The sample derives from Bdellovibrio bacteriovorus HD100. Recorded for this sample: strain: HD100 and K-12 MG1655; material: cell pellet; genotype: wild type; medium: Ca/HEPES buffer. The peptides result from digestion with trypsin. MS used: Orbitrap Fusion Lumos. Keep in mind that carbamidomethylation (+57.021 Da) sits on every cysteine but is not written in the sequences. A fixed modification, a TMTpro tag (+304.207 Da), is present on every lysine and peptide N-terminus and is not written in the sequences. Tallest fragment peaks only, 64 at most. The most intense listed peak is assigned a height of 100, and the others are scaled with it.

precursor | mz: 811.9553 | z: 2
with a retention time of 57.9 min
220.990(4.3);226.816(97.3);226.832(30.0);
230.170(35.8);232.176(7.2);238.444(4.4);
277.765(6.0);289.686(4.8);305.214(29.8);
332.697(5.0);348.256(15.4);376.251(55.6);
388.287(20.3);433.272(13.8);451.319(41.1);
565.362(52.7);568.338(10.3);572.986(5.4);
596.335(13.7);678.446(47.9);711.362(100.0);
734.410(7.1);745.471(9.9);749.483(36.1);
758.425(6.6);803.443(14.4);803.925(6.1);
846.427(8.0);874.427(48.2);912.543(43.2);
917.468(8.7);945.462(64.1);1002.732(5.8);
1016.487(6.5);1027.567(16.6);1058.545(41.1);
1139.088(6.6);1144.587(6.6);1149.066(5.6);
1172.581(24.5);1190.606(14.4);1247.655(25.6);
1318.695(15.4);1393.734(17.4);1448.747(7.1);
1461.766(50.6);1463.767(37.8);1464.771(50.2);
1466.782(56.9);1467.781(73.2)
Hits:
1. AGYDYALNK (99%)
Mods: only the fixed ones
Formula: C62[13C]14H117N13[15N]4O21
Precursor mass error: -0.0 ppm
Matched intensity: 55%
Cleavages seen: 8 of 8
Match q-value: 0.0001
From protein: Transport protein involved in the [Fe-S] cluster assembly (sufD, Q6MRA4)
Species: Bdellovibrio bacteriovorus
Residues the ladder does not order: none
Ions assigned: y1 = 451.319 | y2 = 565.362 | y3 = 678.446 | y4 = 749.483 | y5 = 912.543 | y6 = 1027.567 | y8 = 1247.655 | b1 = 376.251 | b2 = 433.272 | b3 = 596.335 | b4 = 711.362 | b5 = 874.427 | b6 = 945.462 | b7 = 1058.545 | b8 = 1172.581 | a1 = 348.256 | a3 = 568.338 | a5 = 846.427 | a6 = 917.468 | a8 = 1144.587 | p-NH3 2+ = 803.443 | intact tag = 305.214